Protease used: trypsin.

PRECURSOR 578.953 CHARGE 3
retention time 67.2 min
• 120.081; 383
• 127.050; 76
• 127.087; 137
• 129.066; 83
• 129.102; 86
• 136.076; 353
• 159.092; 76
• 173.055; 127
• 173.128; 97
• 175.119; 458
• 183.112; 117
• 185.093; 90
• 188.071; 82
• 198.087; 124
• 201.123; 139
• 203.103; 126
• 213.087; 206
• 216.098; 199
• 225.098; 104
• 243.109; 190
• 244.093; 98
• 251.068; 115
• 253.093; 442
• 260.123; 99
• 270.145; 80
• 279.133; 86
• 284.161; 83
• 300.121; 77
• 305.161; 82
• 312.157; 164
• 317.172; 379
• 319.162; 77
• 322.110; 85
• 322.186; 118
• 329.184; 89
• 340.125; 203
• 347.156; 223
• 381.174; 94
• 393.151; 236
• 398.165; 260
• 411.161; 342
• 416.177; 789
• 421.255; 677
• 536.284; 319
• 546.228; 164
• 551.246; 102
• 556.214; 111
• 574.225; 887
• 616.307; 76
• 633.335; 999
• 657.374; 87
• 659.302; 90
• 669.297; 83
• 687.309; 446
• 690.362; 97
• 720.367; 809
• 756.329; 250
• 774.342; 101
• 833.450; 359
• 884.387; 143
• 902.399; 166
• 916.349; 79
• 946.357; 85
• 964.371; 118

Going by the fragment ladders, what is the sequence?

The 3+ precursor ion, m/z 578.953, has neutral mass 1733.837 Da.

y series read C-terminus first; origin at water plus a proton (19.018):
y1 175.119: +156.101 = R
y2 322.186: +147.067 = F
y3 421.255: +99.069 = V
y4 536.284: +115.029 = D
y5 633.335: +97.051 = P
y6 720.367: +87.032 = S
y7 833.450: +113.083 = L/I
Step from the final y ion to the whole peptide (MH+): 901.39 = an open gap

Series: b; read from: N-terminus; start: a proton (1.007):
b2 253.093: +252.086 = a gap consistent with D + H
b3 340.125: +87.032 = S
b4 411.161: +71.036 = A
b5 574.225: +163.064 = Y
b6 687.309: +113.084 = L/I
b7 774.342: +87.033 = S
b8 902.399: +128.057 = Q

What the steps support is [252.086 Da]SAYLSQLSPDVFR; they leave the rest open. L = Leu or Ile.

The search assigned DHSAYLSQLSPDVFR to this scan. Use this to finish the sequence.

DH weighs 252.086, for the gap of 252.086.
Peptide mass: 1733.837 Da (calculated).

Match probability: 99%
Interpreted peaks: Imm-F (120.08); b2^2+ (127.05); Imm-Y (136.08); int LS-CO (173.13); y1 (175.12); int LS-H2O (183.11); int SP (185.09); int SQ-H2O (198.09); int LS (201.12); int PD (213.09); int SQ (216.10); a2 (225.10); b2 (253.09); int SPD (300.12); y2-NH3 (305.16); int PDV (312.16); y5^2+ (317.17); y2 (322.19); int LSQ (329.18); b3 (340.13); b4-H2O (393.15); b4 (411.16); y3 (421.26); y4 (536.28); a5 (546.23); b5-H2O (556.21); b5 (574.23); y5-NH3 (616.31); y5 (633.34); b6-H2O (669.30); b6 (687.31); y6 (720.37); b7-H2O (756.33); b7 (774.34); y7 (833.45); b8-H2O (884.39); b8 (902.40)